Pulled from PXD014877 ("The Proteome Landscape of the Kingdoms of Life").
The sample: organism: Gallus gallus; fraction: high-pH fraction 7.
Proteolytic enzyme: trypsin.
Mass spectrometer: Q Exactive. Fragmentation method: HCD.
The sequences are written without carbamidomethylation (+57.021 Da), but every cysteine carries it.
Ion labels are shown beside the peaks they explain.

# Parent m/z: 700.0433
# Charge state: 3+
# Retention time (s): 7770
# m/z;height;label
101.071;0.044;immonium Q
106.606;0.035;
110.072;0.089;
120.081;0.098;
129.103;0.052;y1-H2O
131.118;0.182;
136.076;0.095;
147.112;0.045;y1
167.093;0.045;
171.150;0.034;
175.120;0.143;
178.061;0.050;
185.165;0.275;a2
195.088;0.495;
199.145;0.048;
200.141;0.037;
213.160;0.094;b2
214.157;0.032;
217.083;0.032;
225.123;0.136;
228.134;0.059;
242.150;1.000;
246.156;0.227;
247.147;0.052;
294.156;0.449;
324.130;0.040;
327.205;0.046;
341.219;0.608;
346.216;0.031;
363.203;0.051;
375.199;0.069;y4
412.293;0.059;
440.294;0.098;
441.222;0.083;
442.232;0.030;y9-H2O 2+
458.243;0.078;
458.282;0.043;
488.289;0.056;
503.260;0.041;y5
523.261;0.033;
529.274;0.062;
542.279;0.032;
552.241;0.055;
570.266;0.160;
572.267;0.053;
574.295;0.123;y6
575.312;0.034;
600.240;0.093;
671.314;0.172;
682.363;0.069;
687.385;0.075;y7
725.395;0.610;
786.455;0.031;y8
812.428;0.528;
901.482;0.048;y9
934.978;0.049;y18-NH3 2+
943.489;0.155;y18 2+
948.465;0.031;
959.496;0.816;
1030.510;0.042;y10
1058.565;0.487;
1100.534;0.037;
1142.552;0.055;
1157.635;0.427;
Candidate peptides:
1) VISELNGKNIEDVIAQGNGK | 90%
Mass error: +0.7 ppm | Explained intensity: 12% | Bond coverage: 9 of 19 | Protein: Large ribosomal subunit protein P2 (RPLP2, A0A1D5PMT8) | Location: 42-61 | Protein's organism: Gallus gallus | Neutral mass: 2097.108 Da | Order taken from the database: V1-I2, S3-I10, G17-G19
Further peaks fit a co-eluting peptide: LQVVFSPVAPDAR (2+, m/z 699.89): y1 175.120, b2 242.150, y2 246.156, b3 341.219, y5 529.274, y7 725.395, y8 812.428, y9 959.496, y10 1058.565, y11 1157.635